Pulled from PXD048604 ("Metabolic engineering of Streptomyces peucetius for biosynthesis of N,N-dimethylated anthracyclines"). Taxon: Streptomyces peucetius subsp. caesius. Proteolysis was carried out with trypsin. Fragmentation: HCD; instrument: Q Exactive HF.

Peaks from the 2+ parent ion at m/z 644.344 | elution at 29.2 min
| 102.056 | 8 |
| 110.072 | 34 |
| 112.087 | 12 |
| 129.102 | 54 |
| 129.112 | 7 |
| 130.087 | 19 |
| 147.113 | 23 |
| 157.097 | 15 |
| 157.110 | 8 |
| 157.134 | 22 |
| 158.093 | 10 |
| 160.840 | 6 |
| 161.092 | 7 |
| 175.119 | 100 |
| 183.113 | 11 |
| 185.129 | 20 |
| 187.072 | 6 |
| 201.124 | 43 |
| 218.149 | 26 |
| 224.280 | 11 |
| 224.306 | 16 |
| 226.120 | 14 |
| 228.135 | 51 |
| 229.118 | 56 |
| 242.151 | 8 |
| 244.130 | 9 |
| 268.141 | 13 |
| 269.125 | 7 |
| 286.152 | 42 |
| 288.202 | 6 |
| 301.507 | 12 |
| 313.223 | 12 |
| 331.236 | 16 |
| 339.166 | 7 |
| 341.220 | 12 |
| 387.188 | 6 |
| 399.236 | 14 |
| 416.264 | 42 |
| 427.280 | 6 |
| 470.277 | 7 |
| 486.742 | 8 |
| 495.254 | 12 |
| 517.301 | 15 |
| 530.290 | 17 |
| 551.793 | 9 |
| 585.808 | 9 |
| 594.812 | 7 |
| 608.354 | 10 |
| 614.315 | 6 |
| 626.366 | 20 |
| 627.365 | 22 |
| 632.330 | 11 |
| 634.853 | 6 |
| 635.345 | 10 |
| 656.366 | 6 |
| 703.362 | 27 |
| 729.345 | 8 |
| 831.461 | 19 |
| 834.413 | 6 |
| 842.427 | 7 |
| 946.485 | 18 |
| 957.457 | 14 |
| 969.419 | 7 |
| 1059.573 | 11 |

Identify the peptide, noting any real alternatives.
VELDKADADLAK
Estimated confidence: 0.99

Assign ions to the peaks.
229.118,b(2)
129.102,y(1)-H2O
201.124,a(2)
703.362,y(7)
218.149,y(2)
147.113,y(1)
130.087,y(1)-NH3
831.461,y(8)
946.485,y(9)
530.290,y(10)^2
331.236,y(3)
517.301,y(5)
957.457,b(9)
313.223,y(3)-H2O
1059.573,y(10)
632.330,y(6)
635.345,p-H2O^2
585.808,y(11)-H2O^2
102.056,imm. E
842.427,b(8)
594.812,y(11)^2
614.315,y(6)-H2O
656.366,b(6)

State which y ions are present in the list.
y1, y2, y3, y5, y6, y7, y8, y9, y10 and y11.

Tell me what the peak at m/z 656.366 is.
It is b(6) at m/z 656.366: the first 6 residues (VELDKA), charge 1+.

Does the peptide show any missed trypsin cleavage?
Missed cleavage count: 1; located after K5.

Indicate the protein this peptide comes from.
Elongation factor Ts (tsf, A0ABY6ICE8), residues 171 to 182.